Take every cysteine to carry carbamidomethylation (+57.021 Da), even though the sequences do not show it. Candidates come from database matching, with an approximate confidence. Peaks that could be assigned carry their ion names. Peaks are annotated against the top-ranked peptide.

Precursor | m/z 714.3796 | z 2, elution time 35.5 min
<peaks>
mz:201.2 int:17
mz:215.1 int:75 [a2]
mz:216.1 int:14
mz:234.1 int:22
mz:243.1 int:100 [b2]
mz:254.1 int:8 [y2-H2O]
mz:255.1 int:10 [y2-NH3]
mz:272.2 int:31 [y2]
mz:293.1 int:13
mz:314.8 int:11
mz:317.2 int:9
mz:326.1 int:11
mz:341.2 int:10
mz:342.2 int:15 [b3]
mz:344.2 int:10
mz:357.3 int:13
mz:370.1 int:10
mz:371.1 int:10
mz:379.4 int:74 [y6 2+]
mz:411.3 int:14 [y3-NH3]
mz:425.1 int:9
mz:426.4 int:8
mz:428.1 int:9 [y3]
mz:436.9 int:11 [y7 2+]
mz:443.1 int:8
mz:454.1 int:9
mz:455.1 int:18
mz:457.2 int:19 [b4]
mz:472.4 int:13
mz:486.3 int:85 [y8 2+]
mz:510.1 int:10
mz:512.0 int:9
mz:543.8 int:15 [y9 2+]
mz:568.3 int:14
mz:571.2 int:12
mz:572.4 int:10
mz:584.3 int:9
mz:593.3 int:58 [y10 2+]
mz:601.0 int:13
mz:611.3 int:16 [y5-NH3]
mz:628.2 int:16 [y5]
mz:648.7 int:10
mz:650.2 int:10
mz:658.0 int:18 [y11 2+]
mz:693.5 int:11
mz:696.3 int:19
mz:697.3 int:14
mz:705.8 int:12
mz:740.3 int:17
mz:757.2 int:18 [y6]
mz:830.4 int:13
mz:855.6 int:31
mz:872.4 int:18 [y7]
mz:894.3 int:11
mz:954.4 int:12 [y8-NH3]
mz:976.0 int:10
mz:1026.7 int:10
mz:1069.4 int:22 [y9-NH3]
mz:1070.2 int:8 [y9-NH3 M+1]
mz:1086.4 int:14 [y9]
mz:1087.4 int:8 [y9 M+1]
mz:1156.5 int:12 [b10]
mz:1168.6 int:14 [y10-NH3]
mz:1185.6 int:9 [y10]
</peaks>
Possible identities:
1) IEVDVDETVRPR: 99%
PTMs: none
Calculated mass: 1426.7416 Da
Intensity explained: 61%
Protein match: Aconitate hydratase A (citB, P09339)
Specificity: one end was not made by the enzyme
Residues whose order the peaks leave open: T8-V9, P11-R12

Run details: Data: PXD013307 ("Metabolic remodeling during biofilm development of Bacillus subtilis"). Derived from Bacillus subtilis subsp. subtilis NCIB 3610 = ATCC 6051 = DSM 10. Sample conditions: strain: NCIB 3610; material: pellicle biofilm cells; time: 32 h. Digestion: trypsin. Fragmentation by HCD. Fragment tolerance: 0.5 m/z.